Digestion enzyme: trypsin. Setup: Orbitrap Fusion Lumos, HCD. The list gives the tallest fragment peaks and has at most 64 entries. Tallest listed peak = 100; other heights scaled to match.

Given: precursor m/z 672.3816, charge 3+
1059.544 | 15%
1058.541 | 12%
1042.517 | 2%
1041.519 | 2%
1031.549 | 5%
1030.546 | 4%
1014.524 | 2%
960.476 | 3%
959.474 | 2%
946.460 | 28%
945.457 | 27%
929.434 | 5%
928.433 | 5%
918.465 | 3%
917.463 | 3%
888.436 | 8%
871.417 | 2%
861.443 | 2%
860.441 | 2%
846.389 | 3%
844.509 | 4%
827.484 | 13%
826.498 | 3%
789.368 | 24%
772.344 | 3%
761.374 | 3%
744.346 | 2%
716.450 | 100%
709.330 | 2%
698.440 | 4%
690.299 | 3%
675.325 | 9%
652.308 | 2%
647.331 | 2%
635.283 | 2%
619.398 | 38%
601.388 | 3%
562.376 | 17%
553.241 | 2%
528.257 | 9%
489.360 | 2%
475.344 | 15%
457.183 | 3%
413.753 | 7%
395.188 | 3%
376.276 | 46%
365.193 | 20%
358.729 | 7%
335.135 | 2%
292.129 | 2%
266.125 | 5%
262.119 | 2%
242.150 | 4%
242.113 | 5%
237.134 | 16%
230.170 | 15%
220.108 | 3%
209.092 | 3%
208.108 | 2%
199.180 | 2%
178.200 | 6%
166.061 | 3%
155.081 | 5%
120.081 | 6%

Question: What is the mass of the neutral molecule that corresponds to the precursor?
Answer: 2014.123 Da = 3 × (m/z − 1.00728).

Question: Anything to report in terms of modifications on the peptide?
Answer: Yes; a TMT 6/10/11-plex tag on K16.

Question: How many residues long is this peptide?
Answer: Residue count: 16.

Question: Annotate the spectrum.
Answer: 376.276 = y1 +K[+229.1629], 475.344 = y2 +V, 562.376 = y3 +S, 619.398 = y4 +G, 716.450 = y5 +P, 358.729 = y5^2, 844.509 = y6 +Q, 237.134 = b2 +VH, 365.193 = b3 +Q, 528.257 = b4 +Y, 675.325 = b5 +F, 789.368 = b6 +N, 395.188 = b6^2, 888.436 = b7 +V, 945.457 = b8 +G, 1058.541 = b9 +L, 601.388 = y4-H2O, 698.440 = y5-H2O, 826.498 = y6-H2O, 827.484 = y6-NH3, 413.753 = y6-H2O^2, 772.344 = b6-NH3, 871.417 = b7-NH3, 928.433 = b8-NH3, 1041.519 = b9-NH3, 647.331 = a5, 761.374 = a6, 860.441 = a7, 917.463 = a8, 1030.546 = a9, 155.081 = internal-PG, 242.113 = internal-PGS, 242.150 = internal-IQ, 262.119 = internal-FN, 266.125 = internal-HQ, 292.129 = internal-QY, 553.241 = internal-QYFN, 120.081 = F immonium, 230.170 = cleaved tag, 861.443 = a7 M+1, 918.465 = a8 M+1, 929.434 = b8-NH3 M+1, 946.460 = b8 M+1, 1042.517 = b9-NH3 M+1, 1059.544 = b9 M+1

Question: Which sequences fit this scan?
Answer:
- VHQYFNVGLIQPGSVK[+229.1629]: confident

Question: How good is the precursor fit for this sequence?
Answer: The calculated m/z is 672.3807, so the error is +1.3 ppm.